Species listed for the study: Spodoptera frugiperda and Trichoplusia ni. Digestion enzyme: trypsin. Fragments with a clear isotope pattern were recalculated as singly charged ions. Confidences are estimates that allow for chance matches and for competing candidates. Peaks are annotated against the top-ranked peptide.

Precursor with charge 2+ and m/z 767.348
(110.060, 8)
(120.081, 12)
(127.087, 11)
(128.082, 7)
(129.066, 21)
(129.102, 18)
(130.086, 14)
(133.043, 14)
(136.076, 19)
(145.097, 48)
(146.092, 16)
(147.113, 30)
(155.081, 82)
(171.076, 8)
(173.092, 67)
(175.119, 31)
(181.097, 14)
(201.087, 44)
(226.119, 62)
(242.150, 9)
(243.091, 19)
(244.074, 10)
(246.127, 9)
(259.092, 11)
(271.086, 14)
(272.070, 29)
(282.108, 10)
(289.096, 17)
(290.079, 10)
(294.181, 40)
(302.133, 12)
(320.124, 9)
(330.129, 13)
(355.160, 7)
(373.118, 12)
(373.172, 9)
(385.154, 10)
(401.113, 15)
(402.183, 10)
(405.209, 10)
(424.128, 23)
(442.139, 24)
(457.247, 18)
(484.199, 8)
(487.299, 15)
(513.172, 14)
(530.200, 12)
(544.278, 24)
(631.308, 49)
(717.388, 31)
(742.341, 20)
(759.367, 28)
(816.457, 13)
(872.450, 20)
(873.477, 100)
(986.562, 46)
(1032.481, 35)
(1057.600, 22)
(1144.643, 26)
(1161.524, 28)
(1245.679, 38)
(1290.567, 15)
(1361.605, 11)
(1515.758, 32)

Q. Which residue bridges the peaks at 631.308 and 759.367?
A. The observed gap, 128.059, agrees with the residue mass of glutamine (Q), 128.059.

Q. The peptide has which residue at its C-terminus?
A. K = lysine.

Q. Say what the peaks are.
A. {"147.113": "y1", "294.181": "y2", "457.247": "y3", "544.278": "y4", "631.308": "y5", "759.367": "y6", "872.450": "y7", "1032.481": "y8", "1161.524": "y9", "1290.567": "y10", "1361.605": "y11", "173.092": "b2", "373.172": "b4", "129.102": "y1-18", "130.086": "y1-17", "742.341": "y6-17", "155.081": "b2-18", "226.119": "b3-18", "355.160": "b4-18", "484.199": "b5-18", "145.097": "a2", "201.087": "AE internal", "242.150": "LQ internal", "259.092": "EE internal", "272.070": "EC[Carbamidomethyl]-18 internal", "290.079": "EC[Carbamidomethyl] internal", "302.133": "TAE internal", "330.129": "AEE internal", "402.183": "C[Carbamidomethyl]LQ internal", "120.081": "immonium F", "133.043": "immonium C(cam)", "136.076": "immonium Y"}

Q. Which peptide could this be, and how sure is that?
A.
* ATAEEC[Carbamidomethyl]LQSSYFK (prob. 99%)

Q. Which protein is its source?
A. Cyclin-dependent kinase 10 (LOC118272418, A0A9R0D8Z7, Spodoptera frugiperda), residues 325 to 337; number of other genes with the same peptide: 2.